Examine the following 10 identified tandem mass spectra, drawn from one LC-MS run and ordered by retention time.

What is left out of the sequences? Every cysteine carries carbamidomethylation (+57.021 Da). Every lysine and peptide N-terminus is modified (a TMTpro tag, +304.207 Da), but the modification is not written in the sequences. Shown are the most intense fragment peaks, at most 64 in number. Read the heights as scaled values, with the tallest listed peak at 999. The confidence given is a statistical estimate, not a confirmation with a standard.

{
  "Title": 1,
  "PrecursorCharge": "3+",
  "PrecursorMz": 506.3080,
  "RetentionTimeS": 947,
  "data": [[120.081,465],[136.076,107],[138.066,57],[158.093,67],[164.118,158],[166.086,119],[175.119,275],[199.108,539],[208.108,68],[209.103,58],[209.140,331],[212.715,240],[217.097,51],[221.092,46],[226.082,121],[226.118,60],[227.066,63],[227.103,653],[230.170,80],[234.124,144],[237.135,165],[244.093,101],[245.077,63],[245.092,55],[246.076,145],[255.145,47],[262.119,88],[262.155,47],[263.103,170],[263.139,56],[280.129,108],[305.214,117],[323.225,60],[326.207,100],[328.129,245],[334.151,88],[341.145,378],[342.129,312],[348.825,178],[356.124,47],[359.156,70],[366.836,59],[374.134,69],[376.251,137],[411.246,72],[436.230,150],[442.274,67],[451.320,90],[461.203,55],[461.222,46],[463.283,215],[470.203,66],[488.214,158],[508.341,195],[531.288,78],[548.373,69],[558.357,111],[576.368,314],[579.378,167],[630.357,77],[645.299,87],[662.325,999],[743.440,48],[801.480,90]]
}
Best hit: ASLPQHAGK (confidence 90%)
Modifications: only the fixed ones
Matched intensity: 15%
Protein's organism: Rattus norvegicus
Labelled peaks: 305.214 (intact tag); 376.251 (b1); 451.320 (y1); 463.283 (b2); 508.341 (y2); 548.373 (a3); 558.357 (b3-H2O); 576.368 (b3); 579.378 (y3); 801.480 (b5)

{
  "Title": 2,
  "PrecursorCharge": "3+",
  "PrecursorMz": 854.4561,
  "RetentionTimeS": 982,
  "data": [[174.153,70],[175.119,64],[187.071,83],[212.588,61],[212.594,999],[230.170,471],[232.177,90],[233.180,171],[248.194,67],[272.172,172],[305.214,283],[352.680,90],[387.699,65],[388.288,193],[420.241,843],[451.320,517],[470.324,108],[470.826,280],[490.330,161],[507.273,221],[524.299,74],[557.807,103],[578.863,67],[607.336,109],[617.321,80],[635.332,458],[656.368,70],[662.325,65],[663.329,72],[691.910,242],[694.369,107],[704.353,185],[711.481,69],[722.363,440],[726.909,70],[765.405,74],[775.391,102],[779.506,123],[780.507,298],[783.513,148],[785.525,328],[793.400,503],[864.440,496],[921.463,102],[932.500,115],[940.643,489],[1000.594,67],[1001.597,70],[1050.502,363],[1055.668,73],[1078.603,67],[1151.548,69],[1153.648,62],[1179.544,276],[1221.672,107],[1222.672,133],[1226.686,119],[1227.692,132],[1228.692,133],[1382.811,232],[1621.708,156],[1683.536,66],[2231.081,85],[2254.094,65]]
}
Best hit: DSQSAAGEEPETDGKK (confidence 99%)
Modifications: only the fixed ones
Matched intensity: 58%
Labelled peaks: 187.071 (int. GE); 305.214 (intact tag); 420.241 (b1); 451.320 (y1); 470.826 (y3(2+)); 490.330 (int. GK); 507.273 (b2); 578.863 (y5(2+)); 607.336 (a3); 617.321 (b3-H2O); 635.332 (b3); 691.910 (y7(2+)); 694.369 (a4); 704.353 (b4-H2O); 722.363 (b4); 765.405 (a5); 775.391 (b5-H2O); 793.400 (b5); 864.440 (b6); 921.463 (b7); 932.500 (int. PETDGK); 940.643 (y3); 1050.502 (b8); 1055.668 (y4); 1151.548 (a9); 1179.544 (b9); 1382.811 (y7); 1621.708 (b13)

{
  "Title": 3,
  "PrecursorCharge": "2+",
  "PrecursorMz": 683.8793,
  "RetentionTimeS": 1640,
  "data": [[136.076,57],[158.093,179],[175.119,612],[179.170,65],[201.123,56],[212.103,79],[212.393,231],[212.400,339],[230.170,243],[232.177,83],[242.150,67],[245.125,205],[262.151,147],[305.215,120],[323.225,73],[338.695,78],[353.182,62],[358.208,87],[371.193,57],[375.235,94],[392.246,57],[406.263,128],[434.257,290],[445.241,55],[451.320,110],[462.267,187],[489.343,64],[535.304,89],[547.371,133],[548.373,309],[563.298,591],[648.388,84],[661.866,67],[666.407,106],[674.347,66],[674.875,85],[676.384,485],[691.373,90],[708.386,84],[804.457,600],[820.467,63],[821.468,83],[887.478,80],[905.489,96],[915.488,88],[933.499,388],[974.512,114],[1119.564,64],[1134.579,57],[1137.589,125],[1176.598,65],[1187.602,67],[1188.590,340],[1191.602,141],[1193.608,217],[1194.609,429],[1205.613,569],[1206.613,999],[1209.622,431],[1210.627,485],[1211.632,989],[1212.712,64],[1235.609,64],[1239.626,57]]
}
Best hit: EELQTSLSR (confidence 99%)
Modifications: only the fixed ones
Matched intensity: 35%
Labelled peaks: 158.093 (y1-NH3); 175.119 (y1); 245.125 (y2-NH3); 262.151 (y2); 305.215 (intact tag); 353.182 (int. ELQ-H2O); 358.208 (y3-NH3); 371.193 (int. ELQ); 375.235 (y3); 406.263 (a1); 434.257 (b1); 445.241 (y4-NH3); 462.267 (y4); 535.304 (a2); 563.298 (b2); 648.388 (a3); 674.347 (y6-NH3); 674.875 (prec-H2O(2+)); 676.384 (b3); 691.373 (y6); 887.478 (b5-H2O); 905.489 (b5); 915.488 (y8-H2O); 933.499 (y8); 974.512 (b6-H2O)

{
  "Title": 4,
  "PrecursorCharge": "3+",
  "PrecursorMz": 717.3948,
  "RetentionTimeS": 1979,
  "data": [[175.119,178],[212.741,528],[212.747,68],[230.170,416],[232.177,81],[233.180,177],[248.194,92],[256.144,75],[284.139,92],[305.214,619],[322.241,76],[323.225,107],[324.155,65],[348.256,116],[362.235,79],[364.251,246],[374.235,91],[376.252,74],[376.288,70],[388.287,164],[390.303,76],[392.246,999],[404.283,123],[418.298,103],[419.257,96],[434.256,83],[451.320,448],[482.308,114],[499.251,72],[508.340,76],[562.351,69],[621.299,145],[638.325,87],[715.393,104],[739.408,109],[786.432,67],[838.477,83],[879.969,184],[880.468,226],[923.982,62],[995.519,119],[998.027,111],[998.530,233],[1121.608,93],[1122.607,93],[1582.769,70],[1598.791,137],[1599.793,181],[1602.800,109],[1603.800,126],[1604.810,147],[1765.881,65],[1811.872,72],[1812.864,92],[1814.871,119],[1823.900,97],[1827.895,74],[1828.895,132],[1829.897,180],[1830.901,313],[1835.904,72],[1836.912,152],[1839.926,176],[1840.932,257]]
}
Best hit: SPPEASRPWVCQK (confidence 99%)
Modifications: only the fixed ones
Matched intensity: 35%
Protein's organism: Rattus norvegicus
Labelled peaks: 305.214 (intact tag); 324.155 (int. PPE); 364.251 (a1); 392.246 (b1); 451.320 (y1); 562.351 (y2-NH3); 638.325 (int. PPEASR); 715.393 (b4); 739.408 (y3); 786.432 (b5); 838.477 (y4); 879.969 (y12(2+)); 880.468 (y12(2+) isotope); 1121.608 (y6); 1122.607 (y6 isotope)

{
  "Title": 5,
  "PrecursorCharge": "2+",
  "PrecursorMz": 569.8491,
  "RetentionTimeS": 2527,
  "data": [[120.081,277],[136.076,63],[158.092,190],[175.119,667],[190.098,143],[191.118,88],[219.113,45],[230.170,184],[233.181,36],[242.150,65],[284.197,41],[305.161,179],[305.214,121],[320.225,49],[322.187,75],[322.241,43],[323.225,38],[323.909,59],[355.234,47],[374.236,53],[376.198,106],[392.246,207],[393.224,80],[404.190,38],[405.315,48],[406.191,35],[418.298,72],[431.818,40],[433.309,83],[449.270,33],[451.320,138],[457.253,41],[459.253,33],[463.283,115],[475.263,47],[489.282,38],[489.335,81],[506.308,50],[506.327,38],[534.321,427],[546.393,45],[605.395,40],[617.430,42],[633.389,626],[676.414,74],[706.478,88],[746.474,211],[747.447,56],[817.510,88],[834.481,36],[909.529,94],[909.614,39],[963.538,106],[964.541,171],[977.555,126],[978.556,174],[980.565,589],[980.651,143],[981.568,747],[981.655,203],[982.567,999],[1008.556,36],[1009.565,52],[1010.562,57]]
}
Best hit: SAAVIAFR (confidence 99%)
Modifications: only the fixed ones
Matched intensity: 42%
Protein's organism: Rattus norvegicus
Labelled peaks: 120.081 (immonium F); 158.092 (y1-NH3); 175.119 (y1); 242.150 (int. AAV); 284.197 (int. AVI); 305.161 (y2-NH3); 305.214 (intact tag); 322.187 (y2); 355.234 (int. AAVI); 376.198 (y3-NH3); 392.246 (b1); 393.224 (y3); 463.283 (b2); 489.282 (y4-NH3); 506.308 (y4); 506.327 (a3); 534.321 (b3); 605.395 (a4); 633.389 (b4); 676.414 (y6); 746.474 (b5); 747.447 (y7); 817.510 (b6)

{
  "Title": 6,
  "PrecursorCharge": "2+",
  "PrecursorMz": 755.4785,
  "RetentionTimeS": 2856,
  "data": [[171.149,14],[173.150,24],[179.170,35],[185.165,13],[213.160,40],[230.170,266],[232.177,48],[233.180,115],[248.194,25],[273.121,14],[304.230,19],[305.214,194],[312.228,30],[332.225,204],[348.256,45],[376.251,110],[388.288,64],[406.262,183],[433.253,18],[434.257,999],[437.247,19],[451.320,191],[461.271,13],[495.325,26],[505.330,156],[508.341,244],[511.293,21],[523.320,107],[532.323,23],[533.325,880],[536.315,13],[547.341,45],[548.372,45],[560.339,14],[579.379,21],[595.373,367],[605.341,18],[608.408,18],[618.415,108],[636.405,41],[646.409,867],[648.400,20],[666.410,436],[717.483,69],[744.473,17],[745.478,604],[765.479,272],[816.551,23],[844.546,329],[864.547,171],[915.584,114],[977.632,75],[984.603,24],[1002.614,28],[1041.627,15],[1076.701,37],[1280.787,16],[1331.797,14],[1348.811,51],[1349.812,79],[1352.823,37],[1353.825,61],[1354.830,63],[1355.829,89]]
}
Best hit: EVIVVASGK (confidence 99%)
Modifications: only the fixed ones
Matched intensity: 78%
Labelled peaks: 185.165 (int. VI-CO); 213.160 (int. VI); 305.214 (intact tag); 312.228 (int. VIV); 406.262 (a1); 434.257 (b1); 451.320 (y1); 505.330 (a2); 508.341 (y2); 533.325 (b2); 595.373 (y3); 618.415 (a3); 646.409 (b3); 648.400 (y4-H2O); 666.410 (y4); 717.483 (a4); 745.478 (b4); 765.479 (y5); 816.551 (a5); 844.546 (b5); 864.547 (y6); 915.584 (b6); 977.632 (y7); 984.603 (b7-H2O); 1002.614 (b7); 1041.627 (b8-H2O); 1076.701 (y8)

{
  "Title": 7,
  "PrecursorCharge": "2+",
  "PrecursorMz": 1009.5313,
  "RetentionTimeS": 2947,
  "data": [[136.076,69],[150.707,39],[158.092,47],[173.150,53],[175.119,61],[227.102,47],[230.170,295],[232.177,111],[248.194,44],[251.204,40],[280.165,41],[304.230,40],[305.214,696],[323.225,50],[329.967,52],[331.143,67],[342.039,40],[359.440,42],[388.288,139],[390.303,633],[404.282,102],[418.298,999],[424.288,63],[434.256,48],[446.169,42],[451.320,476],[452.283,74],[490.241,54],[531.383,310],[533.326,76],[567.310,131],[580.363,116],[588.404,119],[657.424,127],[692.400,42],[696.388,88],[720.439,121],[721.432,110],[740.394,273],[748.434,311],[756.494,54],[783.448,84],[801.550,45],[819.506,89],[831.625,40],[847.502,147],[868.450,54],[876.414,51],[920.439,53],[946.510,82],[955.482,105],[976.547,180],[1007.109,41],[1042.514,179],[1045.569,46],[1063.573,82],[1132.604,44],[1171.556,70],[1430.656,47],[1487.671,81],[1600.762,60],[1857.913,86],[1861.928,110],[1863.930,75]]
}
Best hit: ILGCVESSQCEK (confidence 99%)
Modifications: only the fixed ones
Matched intensity: 65%
Protein's organism: Rattus norvegicus
Labelled peaks: 305.214 (intact tag); 331.143 (int. LGC); 390.303 (a1); 418.298 (b1); 446.169 (int. GCVE); 451.320 (y1); 531.383 (b2); 580.363 (y2); 588.404 (b3); 720.439 (a4); 740.394 (y3); 748.434 (b4); 819.506 (a5); 847.502 (b5); 868.450 (y4); 955.482 (y5); 976.547 (b6); 1042.514 (y6); 1045.569 (b7-H2O); 1063.573 (b7); 1132.604 (b8-H2O); 1171.556 (y7); 1430.656 (y9); 1487.671 (y10); 1600.762 (y11)

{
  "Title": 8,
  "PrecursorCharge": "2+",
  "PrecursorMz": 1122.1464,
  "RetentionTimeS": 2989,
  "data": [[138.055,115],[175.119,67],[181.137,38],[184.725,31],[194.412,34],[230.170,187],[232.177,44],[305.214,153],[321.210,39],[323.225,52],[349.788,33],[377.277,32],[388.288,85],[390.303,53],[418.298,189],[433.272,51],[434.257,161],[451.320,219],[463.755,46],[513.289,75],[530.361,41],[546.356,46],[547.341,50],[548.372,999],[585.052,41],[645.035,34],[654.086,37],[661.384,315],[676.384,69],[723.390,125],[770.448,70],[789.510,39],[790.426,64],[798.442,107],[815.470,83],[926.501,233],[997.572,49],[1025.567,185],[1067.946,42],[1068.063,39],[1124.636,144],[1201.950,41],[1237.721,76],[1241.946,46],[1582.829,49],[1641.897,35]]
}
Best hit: IQDHQVVINCAIPK (confidence 99%)
Modifications: only the fixed ones
Matched intensity: 63%
Protein's organism: Rattus norvegicus
Labelled peaks: 305.214 (intact tag); 390.303 (a1); 418.298 (b1); 451.320 (y1); 530.361 (y2-H2O); 546.356 (b2); 548.372 (y2); 661.384 (b3); 676.384 (b9(2+)); 770.448 (a4); 798.442 (b4); 926.501 (b5); 997.572 (a6); 1025.567 (b6); 1124.636 (b7); 1237.721 (b8); 1582.829 (b11)

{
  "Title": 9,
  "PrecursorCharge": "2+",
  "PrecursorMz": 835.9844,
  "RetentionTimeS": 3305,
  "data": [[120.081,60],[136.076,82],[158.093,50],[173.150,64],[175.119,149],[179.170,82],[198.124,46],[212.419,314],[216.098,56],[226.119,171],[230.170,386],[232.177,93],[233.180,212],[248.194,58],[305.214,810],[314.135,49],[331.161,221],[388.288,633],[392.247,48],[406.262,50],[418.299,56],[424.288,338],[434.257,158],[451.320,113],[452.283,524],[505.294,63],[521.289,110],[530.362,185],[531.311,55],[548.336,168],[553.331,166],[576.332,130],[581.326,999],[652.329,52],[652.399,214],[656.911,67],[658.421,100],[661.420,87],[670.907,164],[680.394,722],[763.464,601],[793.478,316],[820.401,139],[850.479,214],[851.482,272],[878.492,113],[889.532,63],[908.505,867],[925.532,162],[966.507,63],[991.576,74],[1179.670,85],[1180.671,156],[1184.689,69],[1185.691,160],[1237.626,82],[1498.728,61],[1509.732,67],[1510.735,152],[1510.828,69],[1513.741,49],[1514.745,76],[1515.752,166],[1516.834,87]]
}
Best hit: FEVLDKPQS (confidence 99%)
Modifications: only the fixed ones
Matched intensity: 57%
Protein's organism: Rattus norvegicus
Labelled peaks: 120.081 (immonium F); 198.124 (int. PQ-CO); 216.098 (y2-H2O); 226.119 (int. PQ); 305.214 (intact tag); 314.135 (y3-NH3); 331.161 (y3); 424.288 (a1); 452.283 (b1); 530.362 (int. KP); 548.336 (int. DK); 553.331 (a2); 581.326 (b2); 652.399 (a3); 658.421 (int. KPQ); 661.420 (int. LDK); 670.907 (b6(2+)); 680.394 (b3); 763.464 (y4); 793.478 (b4); 878.492 (y5); 908.505 (b5); 991.576 (y6)

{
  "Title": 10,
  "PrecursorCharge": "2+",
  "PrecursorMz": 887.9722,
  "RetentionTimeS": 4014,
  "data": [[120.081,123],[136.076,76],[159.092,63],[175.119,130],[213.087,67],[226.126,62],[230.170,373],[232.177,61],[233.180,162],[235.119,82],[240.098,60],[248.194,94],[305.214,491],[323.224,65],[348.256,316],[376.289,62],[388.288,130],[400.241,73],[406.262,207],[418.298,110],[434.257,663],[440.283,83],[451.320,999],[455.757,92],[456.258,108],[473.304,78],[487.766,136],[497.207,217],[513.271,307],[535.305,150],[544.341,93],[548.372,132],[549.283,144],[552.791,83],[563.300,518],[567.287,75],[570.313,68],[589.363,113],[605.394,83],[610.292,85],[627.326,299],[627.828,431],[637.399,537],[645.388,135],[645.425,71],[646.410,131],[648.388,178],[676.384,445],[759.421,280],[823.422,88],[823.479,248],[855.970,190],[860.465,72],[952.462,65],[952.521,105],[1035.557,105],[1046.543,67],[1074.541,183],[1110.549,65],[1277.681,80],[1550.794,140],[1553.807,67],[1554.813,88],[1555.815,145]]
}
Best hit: EELM[Oxidation]EWWK (confidence 99%)
Modifications: oxidation on M4
Matched intensity: 50%
Protein's organism: Rattus norvegicus
Labelled peaks: 159.092 (immonium W); 305.214 (intact tag); 406.262 (a1); 434.257 (b1); 451.320 (y1); 535.305 (a2); 563.300 (b2); 637.399 (y2); 648.388 (a3); 676.384 (b3); 759.421 (b4-CH4SO); 823.422 (b4); 823.479 (y3); 855.970 (prec-CH4SO(2+)); 952.462 (b5); 952.521 (y4); 1035.557 (y5-CH4SO); 1074.541 (b6-CH4SO); 1277.681 (y7-CH4SO)

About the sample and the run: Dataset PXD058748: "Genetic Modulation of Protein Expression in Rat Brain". The analysed material came from Rattus norvegicus. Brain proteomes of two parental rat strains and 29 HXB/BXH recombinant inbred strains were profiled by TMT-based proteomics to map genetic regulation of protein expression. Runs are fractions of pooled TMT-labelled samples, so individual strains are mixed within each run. Sample conditions: material: whole brain. The enzyme used for digestion was trypsin. Instrument: Orbitrap Fusion; fragmentation: HCD.